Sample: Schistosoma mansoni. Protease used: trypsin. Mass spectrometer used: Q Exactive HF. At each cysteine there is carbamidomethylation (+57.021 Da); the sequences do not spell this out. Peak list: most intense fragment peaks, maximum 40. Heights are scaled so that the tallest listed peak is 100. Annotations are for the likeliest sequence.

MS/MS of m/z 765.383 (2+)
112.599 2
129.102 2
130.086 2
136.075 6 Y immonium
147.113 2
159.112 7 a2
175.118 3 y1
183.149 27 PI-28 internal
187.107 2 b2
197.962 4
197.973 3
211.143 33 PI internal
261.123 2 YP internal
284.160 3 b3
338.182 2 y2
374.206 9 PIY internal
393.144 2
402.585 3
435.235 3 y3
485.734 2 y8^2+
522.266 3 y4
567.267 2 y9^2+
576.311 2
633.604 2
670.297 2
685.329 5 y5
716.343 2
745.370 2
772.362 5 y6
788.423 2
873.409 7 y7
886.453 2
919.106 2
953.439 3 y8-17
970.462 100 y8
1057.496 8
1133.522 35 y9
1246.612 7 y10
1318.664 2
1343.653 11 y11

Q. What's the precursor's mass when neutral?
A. 1528.751 Da, which is the difference m/z − 1.00728 multiplied by 2.

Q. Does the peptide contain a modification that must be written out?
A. Modifications to report: none.

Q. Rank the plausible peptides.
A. SVPIYPTSYSPYR, very strong

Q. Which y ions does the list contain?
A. y1, y2, y3, y4, y5, y6, y7, y8, y9, y10 and y11.

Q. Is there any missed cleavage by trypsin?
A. Zero.